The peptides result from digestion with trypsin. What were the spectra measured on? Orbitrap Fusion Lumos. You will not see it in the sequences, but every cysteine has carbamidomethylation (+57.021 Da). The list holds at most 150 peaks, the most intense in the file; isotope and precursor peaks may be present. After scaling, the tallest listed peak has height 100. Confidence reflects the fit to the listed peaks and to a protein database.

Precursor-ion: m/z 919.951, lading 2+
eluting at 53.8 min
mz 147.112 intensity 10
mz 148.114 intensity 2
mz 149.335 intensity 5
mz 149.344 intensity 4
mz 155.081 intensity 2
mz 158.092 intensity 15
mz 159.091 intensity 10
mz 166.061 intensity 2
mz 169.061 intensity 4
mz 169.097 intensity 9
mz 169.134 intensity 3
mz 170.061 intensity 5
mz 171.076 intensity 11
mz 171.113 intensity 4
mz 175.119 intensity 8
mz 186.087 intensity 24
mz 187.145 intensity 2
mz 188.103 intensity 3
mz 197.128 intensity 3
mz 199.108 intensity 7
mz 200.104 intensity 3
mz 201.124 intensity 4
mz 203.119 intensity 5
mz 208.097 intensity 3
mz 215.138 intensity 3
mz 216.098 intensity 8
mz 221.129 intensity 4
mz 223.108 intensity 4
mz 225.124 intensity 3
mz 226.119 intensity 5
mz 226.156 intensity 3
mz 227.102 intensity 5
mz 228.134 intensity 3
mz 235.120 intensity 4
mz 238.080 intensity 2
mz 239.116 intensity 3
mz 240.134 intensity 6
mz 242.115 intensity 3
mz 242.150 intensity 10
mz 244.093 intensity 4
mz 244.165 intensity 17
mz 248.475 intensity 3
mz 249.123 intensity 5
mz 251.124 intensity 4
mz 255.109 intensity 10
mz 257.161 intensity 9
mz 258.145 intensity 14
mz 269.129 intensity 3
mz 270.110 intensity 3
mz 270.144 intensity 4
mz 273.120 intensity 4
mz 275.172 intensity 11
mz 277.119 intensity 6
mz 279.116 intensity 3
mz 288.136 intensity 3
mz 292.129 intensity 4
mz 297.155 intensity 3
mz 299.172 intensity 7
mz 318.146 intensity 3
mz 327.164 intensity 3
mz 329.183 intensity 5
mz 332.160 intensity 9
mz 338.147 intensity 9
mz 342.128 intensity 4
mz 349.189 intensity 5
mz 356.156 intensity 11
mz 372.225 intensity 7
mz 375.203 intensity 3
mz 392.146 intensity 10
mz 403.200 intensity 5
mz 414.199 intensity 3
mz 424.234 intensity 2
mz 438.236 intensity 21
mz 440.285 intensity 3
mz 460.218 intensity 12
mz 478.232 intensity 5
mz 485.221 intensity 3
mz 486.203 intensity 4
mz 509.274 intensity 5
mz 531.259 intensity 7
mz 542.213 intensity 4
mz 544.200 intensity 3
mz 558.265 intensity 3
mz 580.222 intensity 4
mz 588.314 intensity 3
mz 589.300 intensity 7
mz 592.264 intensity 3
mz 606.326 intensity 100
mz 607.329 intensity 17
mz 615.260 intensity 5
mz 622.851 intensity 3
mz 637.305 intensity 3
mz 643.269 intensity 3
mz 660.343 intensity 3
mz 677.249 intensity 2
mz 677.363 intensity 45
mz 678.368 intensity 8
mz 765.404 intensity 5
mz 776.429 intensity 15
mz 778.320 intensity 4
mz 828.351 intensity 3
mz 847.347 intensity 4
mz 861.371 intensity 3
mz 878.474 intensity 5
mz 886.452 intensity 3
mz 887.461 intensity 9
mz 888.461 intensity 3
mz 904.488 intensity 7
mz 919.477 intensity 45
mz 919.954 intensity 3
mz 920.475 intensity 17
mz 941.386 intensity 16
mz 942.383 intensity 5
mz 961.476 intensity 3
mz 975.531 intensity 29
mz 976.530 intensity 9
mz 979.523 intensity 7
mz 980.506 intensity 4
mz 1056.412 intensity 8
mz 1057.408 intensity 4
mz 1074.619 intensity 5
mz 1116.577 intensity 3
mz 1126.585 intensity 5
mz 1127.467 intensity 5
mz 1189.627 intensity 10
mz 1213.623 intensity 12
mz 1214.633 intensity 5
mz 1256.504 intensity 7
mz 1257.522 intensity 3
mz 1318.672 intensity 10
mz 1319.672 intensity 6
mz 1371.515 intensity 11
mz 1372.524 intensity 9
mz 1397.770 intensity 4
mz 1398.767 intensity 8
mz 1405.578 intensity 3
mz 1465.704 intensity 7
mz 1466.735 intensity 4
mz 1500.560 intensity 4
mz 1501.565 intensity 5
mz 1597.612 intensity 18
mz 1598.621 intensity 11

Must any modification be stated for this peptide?
No, none.

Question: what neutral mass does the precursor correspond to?
1837.887 Da, i.e. (m/z − 1.00728) × 2.

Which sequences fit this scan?
NASTFEDVAQVAPAYQK (99%)

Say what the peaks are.
- y(1)+, 147.112
- y(2)+, 275.172
- y(3)+, 438.236
- y(4)+, 509.274
- y(5)+, 606.326
- y(6)+, 677.363
- y(7)+, 776.429
- y(8)+, 904.488
- y(9)+, 975.531
- y(11)+, 1189.627
- y(12)+, 1318.672
- b(2)+, 186.087
- b(3)+, 273.120
- y(2)-H2O+, 257.161
- y(2)-NH3+, 258.145
- y(5)-NH3+, 589.300
- y(6)-NH3+, 660.343
- y(8)-NH3+, 887.461
- b(2)-NH3+, 169.061
- b(3)-H2O+, 255.109
- b(4)-H2O+, 356.156
- b(8)-NH3+, 847.347
- a(2)+, 158.092
- precursor++, 919.954
- int(AP), 169.097
- int(VA), 171.113
- int(AQ), 200.104
- int(TF-CO), 221.129
- int(QV), 228.134
- int(APA), 240.134
- int(TF), 249.123
- int(FE), 277.119
- int(YQ), 292.129
- int(VAQ), 299.172
- int(PAY), 332.160
- int(FED), 392.146
- int(APAY), 403.200
- int(DVAQ), 414.199
- int(PAYQ), 460.218
- y(1)+ isotope, 148.114
- y(5)+ isotope, 607.329
- y(6)+ isotope, 678.368
- y(8)-NH3+ isotope, 888.461
- y(9)+ isotope, 976.530
- y(12)+ isotope, 1319.672

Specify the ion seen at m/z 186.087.
The peak at m/z 186.087 is b(2)+: the first 2 residues (NA), charge 1+.

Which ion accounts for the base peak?
Peak m/z 606.326 -> y(5)+: the last 5 residues (PAYQK), charge 1+.

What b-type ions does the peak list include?
b2 and b3.